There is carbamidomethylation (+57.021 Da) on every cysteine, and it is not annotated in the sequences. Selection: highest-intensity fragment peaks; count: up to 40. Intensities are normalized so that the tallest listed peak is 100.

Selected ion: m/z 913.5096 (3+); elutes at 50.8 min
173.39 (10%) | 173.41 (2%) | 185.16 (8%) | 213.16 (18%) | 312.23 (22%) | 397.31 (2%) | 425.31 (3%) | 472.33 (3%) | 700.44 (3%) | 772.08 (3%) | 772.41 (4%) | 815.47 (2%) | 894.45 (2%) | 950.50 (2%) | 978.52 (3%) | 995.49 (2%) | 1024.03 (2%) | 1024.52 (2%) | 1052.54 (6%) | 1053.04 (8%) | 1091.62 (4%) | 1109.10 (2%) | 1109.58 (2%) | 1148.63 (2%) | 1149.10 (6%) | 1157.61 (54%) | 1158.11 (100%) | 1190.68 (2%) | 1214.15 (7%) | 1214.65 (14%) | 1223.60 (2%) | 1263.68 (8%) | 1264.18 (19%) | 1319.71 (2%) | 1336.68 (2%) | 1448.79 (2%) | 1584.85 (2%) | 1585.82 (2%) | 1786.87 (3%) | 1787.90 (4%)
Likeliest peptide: VIVIPIGFISDHQEVLYDLDILAR (99%)
Molecular formula: C128H204N30O36
Theoretical neutral mass: 2737.5055 Da
Mass error: +0.6 ppm
Explained intensity: 88%
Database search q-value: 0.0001
From protein: Coproporphyrin III ferrochelatase (hemH, A0A0D8FWQ5)
Organism: Ferrimicrobium acidiphilum
Neutral mass: 2737.507 Da
Peak identities:
a2+	185.16
b2+	213.16
b3+	312.23
a4+	397.31
b4+	425.31
y4+	472.33
y6+	700.44
y7+	815.47
y16++	950.50
y8+	978.52
y17++	1024.03
y18++	1052.54
y18++ iso1	1053.04
y9+	1091.62
y19++	1109.10
y20-NH3++	1149.10
y20++	1157.61
y20++ iso1	1158.11
y10+	1190.68
y21++	1214.15
y21++ iso1	1214.65
y22++	1263.68
y22++ iso1	1264.18
y11+	1319.71
y13+	1584.85
y15+	1786.87

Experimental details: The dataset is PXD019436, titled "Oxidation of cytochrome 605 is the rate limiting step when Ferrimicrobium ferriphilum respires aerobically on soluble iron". Derived from Ferrimicrobium acidiphilum DSM 19497. Cells lysed in 1% SDS with sonication, reduced with TCEP, alkylated with iodoacetamide, chloroform-methanol precipitated, trypsin digested, SepPak cleaned, basic reverse phase fractionated into 12 fractions; nano C18 LC on Orbitrap Fusion, DDA HCD. Enzyme used for proteolysis: trypsin. Acquisition details: instrument Orbitrap Fusion, fragmentation HCD.